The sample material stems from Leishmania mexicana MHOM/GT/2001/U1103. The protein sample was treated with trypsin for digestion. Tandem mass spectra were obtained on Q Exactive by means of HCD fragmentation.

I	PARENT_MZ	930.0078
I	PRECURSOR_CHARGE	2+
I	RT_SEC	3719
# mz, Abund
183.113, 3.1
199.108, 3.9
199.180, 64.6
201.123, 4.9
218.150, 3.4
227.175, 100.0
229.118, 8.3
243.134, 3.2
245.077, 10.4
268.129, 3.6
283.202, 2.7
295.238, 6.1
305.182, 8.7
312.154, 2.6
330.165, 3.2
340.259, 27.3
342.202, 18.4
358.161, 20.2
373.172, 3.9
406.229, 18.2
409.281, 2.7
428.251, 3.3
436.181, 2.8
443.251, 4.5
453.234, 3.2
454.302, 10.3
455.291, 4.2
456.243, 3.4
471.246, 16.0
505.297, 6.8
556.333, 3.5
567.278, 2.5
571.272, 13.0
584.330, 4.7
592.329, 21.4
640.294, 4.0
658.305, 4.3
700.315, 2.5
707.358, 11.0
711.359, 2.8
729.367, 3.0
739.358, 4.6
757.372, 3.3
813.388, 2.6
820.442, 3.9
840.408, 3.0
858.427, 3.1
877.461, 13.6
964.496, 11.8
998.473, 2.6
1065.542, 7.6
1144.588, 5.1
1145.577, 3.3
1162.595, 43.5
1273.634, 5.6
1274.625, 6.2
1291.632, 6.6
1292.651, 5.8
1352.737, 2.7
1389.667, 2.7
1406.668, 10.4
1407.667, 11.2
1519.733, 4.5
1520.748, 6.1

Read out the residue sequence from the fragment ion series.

Taking the precursor at m/z 930.0078 with its charge of 2+, we get a neutral mass of 1858.001 Da.

y ladder from the C-terminus, baseline water + proton = 19.018:
y2 218.150: +199.132 = maybe A + K; order not shown
y3 305.182: +87.032 = S
y4 406.229: +101.047 = T
y5 505.297: +99.068 = V
y6 592.329: +87.032 = S
y7 707.358: +115.029 = D
y8 820.442: +113.084 = L/I
y9 877.461: +57.019 = G
y10 964.496: +87.035 = S
y11 1065.542: +101.046 = T
y12 1162.595: +97.053 = P
y13 1291.632: +129.037 = E
y14 1406.668: +115.036 = D
Remainder from the last y ion to MH+: 452.34 = a gap (residues unknown)

b series, N-terminal residue first, counted from a proton (1.007):
b2 227.175: +226.168 = perhaps L/I + L/I
b3 340.259: +113.084 = L/I

Between the cleavages of b 340.259 and y 1406.668, by the precursor mass: 113.09 = L/I

These steps get as far as (226.168 Da)LLDEPTSGLDSVTS(199.132 Da), leaving the gaps open. Each L may be isoleucine.

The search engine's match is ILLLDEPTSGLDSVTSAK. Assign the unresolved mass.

226.168 = IL (calculated 226.168)
199.132 = AK (calculated 199.132)
Calculated mass 1857.994 Da; observed 1858.001 Da.

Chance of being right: 99%
Peak assignments: b2+ 227.18, a2+ 199.18, y12+ 1162.60, b3+ 340.26, y6+ 592.33, LDE internal 358.16, LLD internal 342.20, y4+ 406.23, LLDE internal 471.25, y9+ 877.46, PTSGLD internal 571.27, y10+ 964.50, y14+ M+1 1407.67, y7+ 707.36, y14+ 1406.67, DE internal 245.08, y3+ 305.18, LD internal 229.12, y11+ 1065.54, y5+ 505.30, y13+ 1291.63, y13-H2O+ 1273.63, y12-H2O+ 1144.59, y2-NH3+ 201.12, SGLD internal 373.17, PT internal 199.11, y8+ 820.44, PTSGL internal 456.24, y2+ 218.15, y12-NH3+ 1145.58